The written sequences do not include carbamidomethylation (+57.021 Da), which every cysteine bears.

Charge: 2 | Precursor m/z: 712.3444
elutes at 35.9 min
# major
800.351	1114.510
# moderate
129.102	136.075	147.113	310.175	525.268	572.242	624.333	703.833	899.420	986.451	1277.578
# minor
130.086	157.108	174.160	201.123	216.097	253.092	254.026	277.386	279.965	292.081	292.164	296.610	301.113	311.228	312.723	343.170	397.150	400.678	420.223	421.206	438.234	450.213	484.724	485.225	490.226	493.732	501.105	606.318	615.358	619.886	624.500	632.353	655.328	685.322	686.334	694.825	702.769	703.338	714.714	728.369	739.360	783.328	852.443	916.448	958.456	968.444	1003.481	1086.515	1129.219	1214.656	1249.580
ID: RGENDIDVSQYK - 99%
PTMs: none | Calculated monoisotopic mass: 1422.6739 Da | Share of listed intensity explained: 86% | Backbone bonds with an ion: 8 of 11 | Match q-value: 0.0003 | Protein match: alpha-mannosidase (AMS1, Q5AF38) | Observed mass: 1422.674 Da
Identified fragments: y1-H2O at 129.102; y1-NH3 at 130.086; Y immonium at 136.075; y1 at 147.113; int SQ at 216.097; y2-H2O at 292.164; int GEN at 301.113; y2 at 310.175; b3 at 343.170; b7^2 at 400.678; y3-H2O at 420.223; y3-NH3 at 421.206; y3 at 438.234; b8^2 at 450.213; b9-H2O^2 at 484.724; b9-H2O^2 iso1 at 485.225; b9^2 at 493.732; y4 at 525.268; b5 at 572.242; y5-H2O at 606.318; y5 at 624.333; b6 at 685.322; prec-H2O^2 at 703.338; prec-NH3^2 at 703.833; y6 at 739.360; b7-NH3 at 783.328; b7 at 800.351; y7 at 852.443; b8 at 899.420; a9 at 958.456; b9-H2O at 968.444; b9 at 986.451; a10 at 1086.515; b10 at 1114.510; y11-H2O at 1249.580; b11 at 1277.578

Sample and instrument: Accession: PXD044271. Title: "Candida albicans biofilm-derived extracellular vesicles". Species sampled: Candida albicans. Sample details: strain: SC5314; material: biofilm-derived extracellular vesicles; medium: RPMI 1640 with HEPES; time: 48 h biofilm growth. Digestion enzyme: trypsin. Instrument of acquisition: Q Exactive HF.